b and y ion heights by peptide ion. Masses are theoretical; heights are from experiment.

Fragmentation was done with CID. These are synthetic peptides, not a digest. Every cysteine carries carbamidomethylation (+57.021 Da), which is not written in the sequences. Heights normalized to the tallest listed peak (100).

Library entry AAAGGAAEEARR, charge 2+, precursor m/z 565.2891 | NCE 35
175.119 37.2 y1+ | 214.119 4.7 b3+ | 271.140 7.0 b4+ | 328.162 20.9 b5+ | 331.220 7.0 y2+ | 366.193 7.0 y6++ | 399.199 20.9 b6+ | 401.712 9.3 y7++
402.257 53.5 y3+ | 430.223 20.9 y8++ | 458.733 48.8 y9++ | 470.236 16.3 b7+ | 478.233 7.0 b11++ | 494.252 88.4 y10++ | 529.771 30.2 y11++ | 531.300 58.2 y4+
599.278 14.0 b8+ | 660.342 11.6 y5+ | 728.321 11.6 b9+ | 731.379 14.0 y6+ | 799.358 7.0 b10+ | 802.417 9.3 y7+ | 859.438 4.7 y8+ | 916.460 9.3 y9+
955.459 100.0 b11+ | 987.497 4.7 y10+

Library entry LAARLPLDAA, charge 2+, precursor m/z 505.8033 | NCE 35
161.092 3.0 y2+ | 185.128 4.0 b2+ | 276.119 3.0 y3+ | 412.267 4.0 b4+ | 425.761 21.0 b8++ | 449.261 2.0 y9++ | 461.279 100.0 b9++ | 486.256 11.0 y5+
525.351 11.0 b5+ | 599.340 2.0 y6+ | 622.404 2.0 b6+ | 735.488 10.0 b7+ | 755.441 2.0 y7+ | 826.478 8.0 y8+ | 850.515 13.0 b8+ | 897.515 1.0 y9+

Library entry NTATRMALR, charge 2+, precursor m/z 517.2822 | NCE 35
175.119 45.9 y1+ | 216.098 24.3 b2+ | 287.135 2.7 b3+ | 288.203 10.8 y2+ | 323.694 5.4 y5++ | 359.240 16.2 y3+ | 374.218 5.4 y6++ | 388.183 2.7 b4+
409.737 16.2 y7++ | 430.226 2.7 b8++ | 460.261 18.9 y8++ | 490.281 51.4 y4+ | 544.284 13.5 b5+ | 675.324 8.1 b6+ | 746.361 27.0 b7+ | 747.429 10.8 y6+
818.466 2.7 y7+ | 859.445 100.0 b8+

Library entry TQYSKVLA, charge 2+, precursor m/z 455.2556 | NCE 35
203.139 6.0 y2+ | 230.114 48.0 b2+ | 302.207 1.0 y3+ | 340.703 2.0 y6++ | 354.190 4.0 b6++ | 393.177 9.0 b3+ | 404.732 3.0 y7++ | 410.732 38.0 b7++
430.302 2.0 y4+ | 480.209 1.0 b4+ | 517.334 14.0 y5+ | 608.304 2.0 b5+ | 680.398 100.0 y6+ | 707.372 14.0 b6+ | 820.456 8.0 b7+

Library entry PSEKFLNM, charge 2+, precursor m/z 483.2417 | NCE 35
150.058 25.4 y1+ | 185.092 25.4 b2+ | 264.101 52.4 y2+ | 295.153 3.2 b5++ | 314.135 20.6 b3+ | 326.678 3.2 y5++ | 351.695 7.9 b6++ | 377.185 17.5 y3+
391.199 12.7 y6++ | 408.716 55.6 b7++ | 434.715 6.3 y7++ | 442.230 49.2 b4+ | 524.254 12.7 y4+ | 589.298 22.2 b5+ | 652.349 31.7 y5+ | 702.382 100.0 b6+
781.391 84.1 y6+ | 816.425 61.9 b7+ | 868.423 81.0 y7+

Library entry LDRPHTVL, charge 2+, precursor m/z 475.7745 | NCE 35
231.170 10.1 y2+ | 235.142 2.9 y4++ | 310.169 5.8 b5++ | 332.218 2.9 y3+ | 360.693 65.2 b6++ | 361.719 18.8 y6++ | 385.219 11.6 b3+ | 410.227 100.0 b7++
419.233 13.0 y7++ | 566.330 7.2 y5+ | 619.331 26.1 b5+ | 720.379 18.8 b6+ | 722.431 2.9 y6+ | 819.447 4.3 b7+ | 837.458 1.4 y7+

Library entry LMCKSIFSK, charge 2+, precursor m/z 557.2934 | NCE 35
234.145 10.0 y2+ | 245.132 11.0 b2+ | 355.216 1.0 y6++ | 381.213 16.0 y3+ | 405.162 17.0 b3+ | 435.231 88.0 y7++ | 484.241 3.0 b8++ | 494.297 9.0 y4+
500.751 66.0 y8++ | 533.257 9.0 b4+ | 581.329 37.0 y5+ | 620.289 3.0 b5+ | 709.424 36.0 y6+ | 733.374 9.0 b6+ | 869.455 100.0 y7+ | 880.442 16.0 b7+
967.474 21.0 b8+ | 1000.495 5.0 y8+

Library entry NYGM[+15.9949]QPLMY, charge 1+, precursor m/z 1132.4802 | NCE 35
482.170 9.1 b4+ | 523.258 43.6 y4+ | 610.229 52.7 b5+ | 651.317 14.6 y5+ | 707.282 3.6 b6+ | 798.352 5.5 y6+ | 820.366 29.1 b7+ | 855.374 14.6 y7+
951.406 100.0 b8+ | 1018.437 20.0 y8+

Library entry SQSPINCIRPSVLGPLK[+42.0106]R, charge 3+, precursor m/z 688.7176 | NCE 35
216.098 5.0 b2+ | 303.130 6.0 b3+ | 504.814 3.0 y9++ | 513.267 2.0 b5+ | 528.766 5.0 b9++ | 555.361 4.0 y4+ | 582.864 9.0 y10++ | 612.383 9.0 y5+
620.809 1.0 b11++ | 639.406 4.0 y11++ | 670.343 13.0 b12++ | 719.422 4.0 y12++ | 725.467 4.0 y6+ | 726.885 7.0 b13++ | 755.396 3.0 b14++ | 776.443 9.0 y13++
787.340 2.0 b7+ | 824.535 1.0 y7+ | 832.985 3.0 y14++ | 881.511 91.0 y15++ | 900.424 2.0 b8+ | 925.027 100.0 y16++ | 945.517 2.0 b17++ | 1008.620 7.0 y9+
1056.526 2.0 b9+

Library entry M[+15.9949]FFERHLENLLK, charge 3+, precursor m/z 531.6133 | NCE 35
260.197 2.9 y2+ | 295.111 5.7 b2+ | 365.229 5.7 y6++ | 432.695 11.4 b6++ | 433.758 5.7 y7++ | 442.180 8.6 b3+ | 487.324 11.4 y4+ | 489.237 11.4 b7++
511.809 31.4 y8++ | 553.758 5.7 b8++ | 571.222 2.9 b4+ | 576.330 20.0 y9++ | 610.779 42.8 b9++ | 616.366 14.3 y5+ | 649.864 100.0 y10++ | 667.322 100.0 b10++
723.864 48.6 b11++ | 729.451 17.1 y6+ | 864.382 5.7 b6+

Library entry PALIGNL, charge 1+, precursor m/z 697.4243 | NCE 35
246.145 7.7 y2+ | 282.181 98.1 b3+ | 303.166 11.5 y3+ | 395.265 96.1 b4+ | 416.250 65.4 y4+ | 452.287 61.5 b5+ | 529.334 51.9 y5+ | 566.330 100.0 b6+
600.372 5.8 y6+